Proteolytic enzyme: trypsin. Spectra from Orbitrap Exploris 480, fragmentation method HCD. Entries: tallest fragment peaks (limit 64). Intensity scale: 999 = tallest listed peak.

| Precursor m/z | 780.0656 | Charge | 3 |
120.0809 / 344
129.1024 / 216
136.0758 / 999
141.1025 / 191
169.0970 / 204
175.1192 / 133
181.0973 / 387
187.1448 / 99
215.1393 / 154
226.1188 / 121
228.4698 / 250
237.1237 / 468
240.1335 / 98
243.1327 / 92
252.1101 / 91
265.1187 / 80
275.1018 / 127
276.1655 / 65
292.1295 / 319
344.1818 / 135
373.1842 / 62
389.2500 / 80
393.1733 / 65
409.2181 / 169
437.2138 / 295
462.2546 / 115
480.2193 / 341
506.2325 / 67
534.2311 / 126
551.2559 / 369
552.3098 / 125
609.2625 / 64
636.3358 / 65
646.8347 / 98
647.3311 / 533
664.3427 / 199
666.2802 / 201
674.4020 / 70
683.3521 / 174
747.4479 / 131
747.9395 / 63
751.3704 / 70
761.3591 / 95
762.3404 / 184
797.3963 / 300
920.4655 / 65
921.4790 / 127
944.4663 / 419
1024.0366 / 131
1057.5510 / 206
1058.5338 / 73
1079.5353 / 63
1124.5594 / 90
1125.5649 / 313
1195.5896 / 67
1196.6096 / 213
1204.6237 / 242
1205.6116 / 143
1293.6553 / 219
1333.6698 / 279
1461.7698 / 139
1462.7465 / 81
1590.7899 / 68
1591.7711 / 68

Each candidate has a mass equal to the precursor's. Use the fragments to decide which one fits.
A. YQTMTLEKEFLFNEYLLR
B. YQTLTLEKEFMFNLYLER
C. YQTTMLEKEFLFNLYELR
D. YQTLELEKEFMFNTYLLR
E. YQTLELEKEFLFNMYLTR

Answer: E
Matching b and y ions: 4 for A, 4 for B, 4 for C, 9 for D and 15 for E.

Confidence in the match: firm
Matched peaks: imm(F) at 120.0809 | imm(Y) at 136.0758 | y1 at 175.1192 | b2-NH3 at 275.1018 | y2 at 276.1655 | b2 at 292.1295 | internal TLE at 344.1818 | y3 at 389.2500 | b3 at 393.1733 | y4 at 552.3098 | y5 at 683.3521 | y6 at 797.3963 | y7 at 944.4663 | y16 2+ at 1024.0366 | y8 at 1057.5510 | y17-NH3 2+ at 1079.5353 | y9 at 1204.6237 | y10 at 1333.6698 | y11 at 1461.7698 | y12 at 1590.7899